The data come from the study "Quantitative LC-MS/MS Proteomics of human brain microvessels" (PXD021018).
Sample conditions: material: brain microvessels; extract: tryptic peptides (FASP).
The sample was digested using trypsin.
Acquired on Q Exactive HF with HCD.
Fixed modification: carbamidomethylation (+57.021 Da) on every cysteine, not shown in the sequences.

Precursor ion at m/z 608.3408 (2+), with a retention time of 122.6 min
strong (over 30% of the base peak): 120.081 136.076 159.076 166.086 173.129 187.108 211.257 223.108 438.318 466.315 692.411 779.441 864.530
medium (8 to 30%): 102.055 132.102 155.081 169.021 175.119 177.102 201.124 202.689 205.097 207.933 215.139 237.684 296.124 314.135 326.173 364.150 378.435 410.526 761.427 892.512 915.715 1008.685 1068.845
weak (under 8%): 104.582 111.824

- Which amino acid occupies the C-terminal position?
  F = phenylalanine.

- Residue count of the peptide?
  Its length is 11 residues.

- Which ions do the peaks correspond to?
  y_1 at 166.086 | y_2 at 223.108 | b_4 at 466.315 | b_6 at 692.411 | b_7 at 779.441 | y_2-H2O at 205.097 | b_7-H2O at 761.427 | a_4 at 438.318 | internal TG at 159.076 | internal SI-CO at 173.129 | internal SI at 201.124 | internal IT at 215.139 | internal PES-H2O at 296.124 | internal PES at 314.135 | internal VPE at 326.173 | immonium E at 102.055 | immonium F at 120.081

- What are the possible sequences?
  * RLPVPESITGF (prob. 0.99)

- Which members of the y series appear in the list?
  y1 and y2.